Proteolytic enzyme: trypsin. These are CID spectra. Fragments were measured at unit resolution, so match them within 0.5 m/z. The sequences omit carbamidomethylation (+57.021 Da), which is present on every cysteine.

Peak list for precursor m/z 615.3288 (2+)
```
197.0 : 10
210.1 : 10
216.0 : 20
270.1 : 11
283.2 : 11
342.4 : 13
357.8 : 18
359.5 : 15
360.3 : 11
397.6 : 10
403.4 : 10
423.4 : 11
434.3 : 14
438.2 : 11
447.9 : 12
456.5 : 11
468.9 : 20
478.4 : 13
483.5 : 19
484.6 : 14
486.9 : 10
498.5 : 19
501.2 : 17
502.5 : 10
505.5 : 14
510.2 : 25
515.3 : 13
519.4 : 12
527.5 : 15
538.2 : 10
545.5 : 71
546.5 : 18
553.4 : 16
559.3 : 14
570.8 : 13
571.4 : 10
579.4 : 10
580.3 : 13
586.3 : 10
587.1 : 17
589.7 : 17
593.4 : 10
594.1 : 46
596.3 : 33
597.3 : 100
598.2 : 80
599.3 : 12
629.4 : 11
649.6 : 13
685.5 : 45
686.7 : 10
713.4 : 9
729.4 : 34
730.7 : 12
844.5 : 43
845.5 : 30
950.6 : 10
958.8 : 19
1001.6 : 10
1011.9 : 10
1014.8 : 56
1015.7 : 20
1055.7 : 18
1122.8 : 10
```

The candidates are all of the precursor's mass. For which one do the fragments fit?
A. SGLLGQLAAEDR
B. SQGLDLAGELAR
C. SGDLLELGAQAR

B fits best. Looking at matched b and y ions, we get 3 for A, 10 for B and 3 for C.

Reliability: 0.99
Marked peaks:
342.4 → y3-NH3
359.5 → y3
501.2 → b5
527.5 → y5-H2O
545.5 → y5
546.5 → y5 isotope
685.5 → b7
729.4 → y7
844.5 → y8
845.5 → y8 isotope
1014.8 → y10
1015.7 → y10 isotope
1055.7 → b11